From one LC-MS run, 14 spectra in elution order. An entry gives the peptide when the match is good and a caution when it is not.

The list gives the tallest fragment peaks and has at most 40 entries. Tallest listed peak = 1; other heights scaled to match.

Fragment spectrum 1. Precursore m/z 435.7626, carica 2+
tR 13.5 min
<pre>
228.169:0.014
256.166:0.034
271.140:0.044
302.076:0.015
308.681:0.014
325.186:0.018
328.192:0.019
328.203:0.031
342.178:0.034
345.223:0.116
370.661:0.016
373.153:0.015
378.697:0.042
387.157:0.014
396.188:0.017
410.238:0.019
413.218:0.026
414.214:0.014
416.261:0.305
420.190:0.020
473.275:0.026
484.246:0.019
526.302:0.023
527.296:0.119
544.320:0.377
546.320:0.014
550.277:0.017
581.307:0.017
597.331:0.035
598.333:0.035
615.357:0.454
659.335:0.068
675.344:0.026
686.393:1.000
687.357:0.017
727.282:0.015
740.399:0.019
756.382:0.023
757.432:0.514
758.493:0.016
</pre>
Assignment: LAAAQAAVR, 0.99
Modified residues: none
Chemical formula: C37H67N13O11
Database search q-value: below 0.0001
From protein: Pyruvate, phosphate dikinase (ppdK, Q57EM2)
Fragment annotation: a3 (228.169); b3 (256.166); internal AAQ (271.140); internal AAAQ (342.178); y3 (345.223); y4 (416.261); b6 (526.302); y5-NH3 (527.296); y5 (544.320); b7 (597.331); y6-NH3 (598.333); y6 (615.357); y7 (686.393); y8-NH3 (740.399); y8 (757.432)

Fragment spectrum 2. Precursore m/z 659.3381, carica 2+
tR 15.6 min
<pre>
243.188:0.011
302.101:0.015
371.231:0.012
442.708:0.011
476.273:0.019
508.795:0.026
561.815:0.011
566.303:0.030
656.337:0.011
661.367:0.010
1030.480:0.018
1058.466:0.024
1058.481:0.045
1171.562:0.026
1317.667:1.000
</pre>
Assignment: GEDVVRGESELK, 0.90
Modified residues: none
Chemical formula: C54H92N16O22
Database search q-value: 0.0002
From protein: Carboxyl-terminal protease (BruAb1_1816, Q57B53)
Fragment annotation: b3 (302.101); y3-H2O (371.231); y4 (476.273); y9 2+ (508.795); y10 2+ (566.303); b6 (656.337); a10 (1030.480); b10 (1058.481); b11 (1171.562); precursor (1317.667)

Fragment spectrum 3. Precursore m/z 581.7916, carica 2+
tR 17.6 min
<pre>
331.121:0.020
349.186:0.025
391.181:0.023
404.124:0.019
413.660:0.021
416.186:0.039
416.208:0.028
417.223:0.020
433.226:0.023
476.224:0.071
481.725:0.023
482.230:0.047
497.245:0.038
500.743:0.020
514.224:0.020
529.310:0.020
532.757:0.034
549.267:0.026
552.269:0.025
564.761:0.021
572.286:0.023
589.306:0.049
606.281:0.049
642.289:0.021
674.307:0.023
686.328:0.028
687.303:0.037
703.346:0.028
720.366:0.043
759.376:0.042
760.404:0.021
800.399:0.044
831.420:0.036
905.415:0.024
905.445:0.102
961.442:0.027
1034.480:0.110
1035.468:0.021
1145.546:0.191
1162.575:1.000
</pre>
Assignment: KEDAIGWESK, 0.90
Modified residues: none
Chemical formula: C51H79N13O18
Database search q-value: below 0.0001
From protein: Lipoprotein (BruAb2_0273, Q579H7)
Fragment annotation: y4 (549.267); y5 (606.281); b7 (800.399); y8 (905.445); y9 (1034.480); precursor (1162.575)

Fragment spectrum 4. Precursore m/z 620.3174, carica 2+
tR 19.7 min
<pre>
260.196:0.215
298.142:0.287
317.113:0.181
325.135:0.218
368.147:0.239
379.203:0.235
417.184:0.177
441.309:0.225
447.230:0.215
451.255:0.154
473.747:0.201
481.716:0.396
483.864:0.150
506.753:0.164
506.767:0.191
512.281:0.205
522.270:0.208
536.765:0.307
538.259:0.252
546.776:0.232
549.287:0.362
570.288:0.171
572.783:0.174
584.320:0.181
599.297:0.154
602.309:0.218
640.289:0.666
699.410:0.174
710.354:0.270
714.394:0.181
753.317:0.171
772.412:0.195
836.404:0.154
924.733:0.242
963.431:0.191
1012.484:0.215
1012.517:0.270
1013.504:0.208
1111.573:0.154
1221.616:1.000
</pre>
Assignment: QVSDNIAHDLK, 0.90
Modified residues: none
Chemical formula: C52H86N16O19
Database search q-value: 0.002
From protein: histidine kinase (BruAb1_0632, Q57EC7)
Fragment annotation: y2 (260.196); b3-NH3 (298.142); b9-H2O 2+ (481.716); y9 2+ (506.753); y4 (512.281); b10-H2O 2+ (538.259); b6-NH3 (640.289); b7-H2O (710.354); y9 (1012.517); y10 (1111.573)

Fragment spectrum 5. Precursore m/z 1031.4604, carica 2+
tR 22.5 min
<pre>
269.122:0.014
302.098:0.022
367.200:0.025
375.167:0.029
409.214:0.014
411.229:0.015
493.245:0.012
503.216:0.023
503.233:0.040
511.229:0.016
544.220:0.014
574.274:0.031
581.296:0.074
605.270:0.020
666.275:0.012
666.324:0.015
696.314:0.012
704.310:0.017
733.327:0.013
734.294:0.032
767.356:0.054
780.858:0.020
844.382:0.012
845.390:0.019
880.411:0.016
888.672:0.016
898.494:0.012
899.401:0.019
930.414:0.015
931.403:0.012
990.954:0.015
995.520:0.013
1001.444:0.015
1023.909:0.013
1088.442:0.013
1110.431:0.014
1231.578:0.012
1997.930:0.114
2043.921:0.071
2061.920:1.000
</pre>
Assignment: M(ox)VGAQAGTTQGNYADDVYGK, 0.90
Modified residues: oxidation on M1
Chemical formula: C86H132N24O33S
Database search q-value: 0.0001
From protein: Amino acid ABC transporter, periplasmic amino acid-binding protein (BruAb2_0594, Q578C7)
Fragment annotation: y3 (367.200); b4 (375.167); b5 (503.233); b6 (574.274); y5 (581.296); y6 (696.314); y7 (767.356); y16 2+ (844.382); y18-H2O 2+ (899.401); y8 (930.414); b11-NH3 (1001.444); b13-CH4SO (1231.578); precursor (2061.920)

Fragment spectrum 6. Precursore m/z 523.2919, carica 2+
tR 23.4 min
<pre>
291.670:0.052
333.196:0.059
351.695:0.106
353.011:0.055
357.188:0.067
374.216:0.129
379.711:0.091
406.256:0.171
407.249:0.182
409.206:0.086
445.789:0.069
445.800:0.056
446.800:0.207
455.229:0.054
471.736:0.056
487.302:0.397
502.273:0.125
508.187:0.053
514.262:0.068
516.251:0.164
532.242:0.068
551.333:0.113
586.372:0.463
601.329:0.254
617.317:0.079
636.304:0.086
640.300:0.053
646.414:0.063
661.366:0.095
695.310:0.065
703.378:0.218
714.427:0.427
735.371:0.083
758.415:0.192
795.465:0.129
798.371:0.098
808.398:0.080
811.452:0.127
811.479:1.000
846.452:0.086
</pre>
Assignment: YAPQVLAGAR, 0.99
Modified residues: none
Chemical formula: C47H76N14O13
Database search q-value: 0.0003
From protein: mannose-1-phosphate guanylyltransferase (BruAb2_0834, Q577F7)
Fragment annotation: y4-NH3 (357.188); y4 (374.216); y5 (487.302); y6 (586.372); y7 (714.427); y8 (811.479)

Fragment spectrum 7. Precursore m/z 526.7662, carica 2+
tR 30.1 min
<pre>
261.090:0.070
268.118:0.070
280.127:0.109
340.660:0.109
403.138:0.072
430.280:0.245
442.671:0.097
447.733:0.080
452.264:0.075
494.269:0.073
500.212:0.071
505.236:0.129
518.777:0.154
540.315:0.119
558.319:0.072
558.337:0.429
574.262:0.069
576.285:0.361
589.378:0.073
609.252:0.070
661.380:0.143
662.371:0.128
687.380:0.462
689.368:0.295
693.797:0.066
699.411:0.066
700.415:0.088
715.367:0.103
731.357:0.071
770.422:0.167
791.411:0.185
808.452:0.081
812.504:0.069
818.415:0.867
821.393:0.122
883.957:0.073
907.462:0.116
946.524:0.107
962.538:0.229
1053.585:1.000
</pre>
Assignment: SFMEQALAR, 0.99
Modified residues: none
Chemical formula: C45H73N13O14S
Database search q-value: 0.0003
From protein: Penicillin-binding protein 1A (BruAb1_0926, Q57DJ4)
Fragment annotation: y4 (430.280); y5 (558.337); y6 (687.380); y7 (818.415)

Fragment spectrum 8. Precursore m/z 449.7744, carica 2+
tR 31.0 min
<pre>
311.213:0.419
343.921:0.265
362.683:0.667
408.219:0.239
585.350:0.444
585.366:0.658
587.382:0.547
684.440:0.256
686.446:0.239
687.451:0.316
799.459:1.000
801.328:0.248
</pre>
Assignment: VDVTLPVR, 0.90
Modified residues: none
Chemical formula: C40H71N11O12
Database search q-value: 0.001
From protein: Phenylalanine--tRNA ligase alpha subunit (pheS, Q57AE0)
Fragment annotation: y5 (585.366); y6 (684.440); y7 (799.459)

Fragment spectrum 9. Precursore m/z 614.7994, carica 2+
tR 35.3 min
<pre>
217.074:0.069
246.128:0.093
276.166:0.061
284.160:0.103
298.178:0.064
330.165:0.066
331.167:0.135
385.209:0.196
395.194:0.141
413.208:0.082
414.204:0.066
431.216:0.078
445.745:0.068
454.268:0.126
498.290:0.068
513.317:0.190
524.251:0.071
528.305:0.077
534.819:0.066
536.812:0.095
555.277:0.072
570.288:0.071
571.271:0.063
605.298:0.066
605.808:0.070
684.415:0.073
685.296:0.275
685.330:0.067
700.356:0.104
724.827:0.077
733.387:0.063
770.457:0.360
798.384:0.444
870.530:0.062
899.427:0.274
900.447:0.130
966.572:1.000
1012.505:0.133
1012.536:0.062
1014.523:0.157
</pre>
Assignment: TDLTLDYMTR, 0.99
Modified residues: none
Chemical formula: C52H85N13O19S
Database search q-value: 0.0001
From protein: Outer surface protein (BruAb1_1674, Q57BJ1)
Fragment annotation: y2 (276.166); b3 (330.165); b4 (431.216); y5 (685.296); y6 (798.384); y7 (899.427); y8 (1012.505)

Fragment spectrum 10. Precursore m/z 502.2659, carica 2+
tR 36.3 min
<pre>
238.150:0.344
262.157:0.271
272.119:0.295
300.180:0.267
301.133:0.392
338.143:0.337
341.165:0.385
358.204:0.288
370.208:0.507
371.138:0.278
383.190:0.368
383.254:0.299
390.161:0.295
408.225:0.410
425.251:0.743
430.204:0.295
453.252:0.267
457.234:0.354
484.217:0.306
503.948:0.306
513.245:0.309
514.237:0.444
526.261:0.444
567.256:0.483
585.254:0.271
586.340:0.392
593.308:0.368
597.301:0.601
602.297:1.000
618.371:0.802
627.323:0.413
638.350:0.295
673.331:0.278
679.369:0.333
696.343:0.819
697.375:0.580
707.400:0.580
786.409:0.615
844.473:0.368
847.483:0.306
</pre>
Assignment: AAINMLTAQA, 0.60; else other, 0.40
Fragment annotation: y3-NH3 (272.119); b4 (370.208); b5-NH3 (484.217); b6-NH3 (597.301); b7-H2O (697.375); b8 (786.409)

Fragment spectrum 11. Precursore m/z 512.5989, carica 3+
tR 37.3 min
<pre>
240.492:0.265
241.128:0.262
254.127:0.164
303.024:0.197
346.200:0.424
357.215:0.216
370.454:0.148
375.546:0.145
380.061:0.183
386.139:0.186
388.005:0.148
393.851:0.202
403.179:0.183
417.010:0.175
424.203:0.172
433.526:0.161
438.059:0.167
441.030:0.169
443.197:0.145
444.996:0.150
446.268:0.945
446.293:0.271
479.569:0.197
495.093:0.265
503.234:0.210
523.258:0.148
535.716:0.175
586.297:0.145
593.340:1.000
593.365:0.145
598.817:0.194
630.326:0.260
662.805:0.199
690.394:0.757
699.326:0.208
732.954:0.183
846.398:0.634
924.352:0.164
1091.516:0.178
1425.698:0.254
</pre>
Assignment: SKVEWTDPFIGTR, 0.90
Modified residues: none
Chemical formula: C70H106N18O21
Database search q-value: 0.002
From protein: Outer membrane protein beta-barrel domain-containing protein (BruAb1_1464, Q57C42)
Fragment annotation: internal KVE (357.215); y4 (446.268); y5 (593.340); b5 (630.326); y6 (690.394); b7 (846.398)

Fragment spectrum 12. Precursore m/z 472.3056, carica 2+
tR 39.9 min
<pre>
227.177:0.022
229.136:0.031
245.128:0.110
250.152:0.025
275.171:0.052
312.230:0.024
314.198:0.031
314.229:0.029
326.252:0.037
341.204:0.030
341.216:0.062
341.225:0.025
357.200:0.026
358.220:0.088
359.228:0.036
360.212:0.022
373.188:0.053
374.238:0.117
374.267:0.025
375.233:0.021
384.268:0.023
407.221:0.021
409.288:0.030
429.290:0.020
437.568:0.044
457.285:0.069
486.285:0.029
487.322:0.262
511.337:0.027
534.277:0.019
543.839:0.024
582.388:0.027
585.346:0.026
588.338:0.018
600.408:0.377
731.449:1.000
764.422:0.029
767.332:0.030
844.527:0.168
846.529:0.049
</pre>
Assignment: VIMLLVGAK, 0.99
Modified residues: none
Chemical formula: C44H82N10O10S
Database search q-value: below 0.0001
From protein: Aspartate--tRNA(Asp/Asn) ligase (aspS, Q57DZ8)
Fragment annotation: internal LL (227.177); y3 (275.171); internal LVGA (341.216); y4 (374.238); a4 (429.290); b4 (457.285); y5 (487.322); y6 (600.408); y7 (731.449); y8 (844.527)

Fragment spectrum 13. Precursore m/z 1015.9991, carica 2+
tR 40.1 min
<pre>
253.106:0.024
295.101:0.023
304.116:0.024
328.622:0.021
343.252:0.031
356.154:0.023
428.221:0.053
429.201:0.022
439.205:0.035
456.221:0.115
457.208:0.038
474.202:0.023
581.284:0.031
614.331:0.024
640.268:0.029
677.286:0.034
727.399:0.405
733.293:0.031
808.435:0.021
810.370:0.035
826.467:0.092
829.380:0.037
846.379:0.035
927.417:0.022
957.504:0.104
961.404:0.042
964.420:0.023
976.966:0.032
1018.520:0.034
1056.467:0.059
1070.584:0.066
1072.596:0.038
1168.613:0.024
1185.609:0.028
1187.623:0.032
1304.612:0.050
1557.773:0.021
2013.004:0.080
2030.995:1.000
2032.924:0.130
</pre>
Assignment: EGTSVSDGIDIMVPEGTPVK, 0.90
Modified residues: none
Chemical formula: C86H143N21O33S
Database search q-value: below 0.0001
From protein: Peptidase, M23/M37 family (BruAb1_0900, Q57DL9)
Fragment annotation: internal MVPE (457.208); y7 (727.399); b8 (733.293); y8 (826.467); b9 (846.379); y9 (957.504); b10 (961.404); b11-H2O (1056.467); y10 (1070.584); y11 (1185.609); b13 (1304.612); y15 (1557.773); precursor (2030.995)

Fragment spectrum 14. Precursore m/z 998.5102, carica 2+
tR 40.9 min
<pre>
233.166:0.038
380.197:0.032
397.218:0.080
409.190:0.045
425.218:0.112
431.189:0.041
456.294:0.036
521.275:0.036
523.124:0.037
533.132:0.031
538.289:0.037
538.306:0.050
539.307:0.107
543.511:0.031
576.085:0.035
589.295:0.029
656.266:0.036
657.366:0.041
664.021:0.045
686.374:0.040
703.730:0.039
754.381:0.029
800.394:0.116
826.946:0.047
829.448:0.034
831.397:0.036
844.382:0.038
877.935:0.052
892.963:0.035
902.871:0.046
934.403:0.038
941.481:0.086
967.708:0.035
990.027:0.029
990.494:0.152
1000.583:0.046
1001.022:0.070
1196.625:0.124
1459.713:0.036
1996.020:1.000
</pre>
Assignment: NPNVIFDPALSQDEPAIR, 0.90
Modified residues: none
Chemical formula: C88H138N24O29
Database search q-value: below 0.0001
From protein: YcjX family protein (BruAb1_1039, Q57D96)
Fragment annotation: a4 (397.218); b4 (425.218); y4 (456.294); b5-NH3 (521.275); b5 (538.306); b7 (800.394); y15-H2O 2+ (826.946); y16 2+ (892.963); y17 2+ (941.481); y11 (1196.625); precursor (1996.020)

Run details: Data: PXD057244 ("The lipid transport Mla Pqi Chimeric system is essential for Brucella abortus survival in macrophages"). Organism of origin: Brucella abortus. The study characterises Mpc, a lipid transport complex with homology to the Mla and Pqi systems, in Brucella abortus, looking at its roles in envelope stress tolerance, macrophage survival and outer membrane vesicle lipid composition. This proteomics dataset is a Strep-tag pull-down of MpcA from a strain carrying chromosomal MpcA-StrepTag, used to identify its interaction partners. The sample: material: cell lysate; extract: Strep-tag affinity pull-down of MpcA (MagStrep XT beads). Protein digestion was performed with trypsin. Which instrument? timsTOF Pro.